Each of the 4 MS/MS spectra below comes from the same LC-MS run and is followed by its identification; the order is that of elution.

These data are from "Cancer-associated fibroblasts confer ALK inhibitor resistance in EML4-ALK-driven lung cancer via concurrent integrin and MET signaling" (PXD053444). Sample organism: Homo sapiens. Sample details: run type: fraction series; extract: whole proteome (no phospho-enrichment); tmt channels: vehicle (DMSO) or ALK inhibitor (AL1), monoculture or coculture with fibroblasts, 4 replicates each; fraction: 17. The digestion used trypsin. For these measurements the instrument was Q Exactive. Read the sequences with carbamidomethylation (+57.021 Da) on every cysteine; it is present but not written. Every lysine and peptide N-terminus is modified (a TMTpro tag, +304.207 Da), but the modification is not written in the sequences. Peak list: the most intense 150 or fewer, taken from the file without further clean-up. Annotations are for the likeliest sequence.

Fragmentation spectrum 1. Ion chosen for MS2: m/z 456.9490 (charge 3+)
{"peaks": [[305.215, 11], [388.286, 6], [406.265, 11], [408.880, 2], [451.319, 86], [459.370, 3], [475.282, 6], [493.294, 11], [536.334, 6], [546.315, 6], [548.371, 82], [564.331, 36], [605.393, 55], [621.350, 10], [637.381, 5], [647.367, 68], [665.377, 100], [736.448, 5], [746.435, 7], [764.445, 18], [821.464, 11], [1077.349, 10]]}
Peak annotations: 451.319 (y1 +K); 548.371 (y2 +P); 605.393 (y3 +G); 406.265 (b1 +T); 493.294 (b2 +S); 564.331 (b3 +A); 665.377 (b4 +T); 764.445 (b5 +V); 821.464 (b6 +G); 475.282 (b2-H2O); 546.315 (b3-H2O); 647.367 (b4-H2O); 746.435 (b5-H2O); 536.334 (a3); 637.381 (a4); 736.448 (a5); 305.215 (intact tag)
Peptide: TSATVGPK (confidence 99%)

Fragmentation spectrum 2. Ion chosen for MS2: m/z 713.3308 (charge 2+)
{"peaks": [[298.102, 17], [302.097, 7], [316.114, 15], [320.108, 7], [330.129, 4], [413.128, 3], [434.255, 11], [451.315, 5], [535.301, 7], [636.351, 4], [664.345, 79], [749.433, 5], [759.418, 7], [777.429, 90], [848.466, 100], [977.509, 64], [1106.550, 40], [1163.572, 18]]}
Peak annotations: 320.108 (y3 +GED); 434.255 (b1 +E); 535.301 (b2 +T); 664.345 (b3 +E); 777.429 (b4 +L); 848.466 (b5 +A); 977.509 (b6 +E); 1106.550 (b7 +E); 1163.572 (b8 +G); 302.097 (y3-H2O); 759.418 (b4-H2O); 636.351 (a3); 749.433 (a4); 298.102 (internal-EEG-H2O); 316.114 (internal-EEG); 330.129 (internal-AEE)
Peptide: ETELAEEGED (confidence 99%)

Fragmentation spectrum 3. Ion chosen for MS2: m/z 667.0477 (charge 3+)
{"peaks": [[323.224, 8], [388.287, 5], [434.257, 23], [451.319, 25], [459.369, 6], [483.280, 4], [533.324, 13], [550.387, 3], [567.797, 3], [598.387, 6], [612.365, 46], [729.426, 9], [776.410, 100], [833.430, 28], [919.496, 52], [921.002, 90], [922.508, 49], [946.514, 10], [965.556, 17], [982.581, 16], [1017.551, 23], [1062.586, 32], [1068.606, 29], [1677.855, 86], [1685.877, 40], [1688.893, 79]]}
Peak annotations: 451.319 (y1 +K); 598.387 (y2 +F); 729.426 (y3 +M); 982.581 (y5 +PR); 612.365 (y8(2+) +GIA); 434.257 (b1 +E); 533.324 (b2 +V); 776.410 (b4 +QD); 833.430 (b5 +G); 946.514 (b6 +I); 1017.551 (b7 +A); 965.556 (y5-NH3); 483.280 (y5-NH3(2+))
Peptide: EVQDGIAPRMFK (confidence 99%)

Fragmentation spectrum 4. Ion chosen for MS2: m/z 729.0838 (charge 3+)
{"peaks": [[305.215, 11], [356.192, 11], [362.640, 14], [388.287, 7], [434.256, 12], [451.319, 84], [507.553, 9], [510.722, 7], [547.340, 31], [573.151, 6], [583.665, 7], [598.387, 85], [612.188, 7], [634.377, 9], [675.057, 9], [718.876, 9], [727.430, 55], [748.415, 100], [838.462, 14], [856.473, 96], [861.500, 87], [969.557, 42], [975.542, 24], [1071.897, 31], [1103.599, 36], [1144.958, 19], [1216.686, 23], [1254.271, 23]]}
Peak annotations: 451.319 (y1 +K); 598.387 (y2 +F); 727.430 (y3 +E); 856.473 (y4 +E); 969.557 (y5 +I); 434.256 (b1 +E); 547.340 (b2 +I); 634.377 (b3 +S); 748.415 (b4 +N); 861.500 (b5 +L); 975.542 (b6 +N); 1103.599 (b7 +Q); 1216.686 (b8 +L); 838.462 (y4-H2O); 356.192 (internal-LNQ); 305.215 (intact tag)
Peptide: EISNLNQLIEEFK (confidence 99%)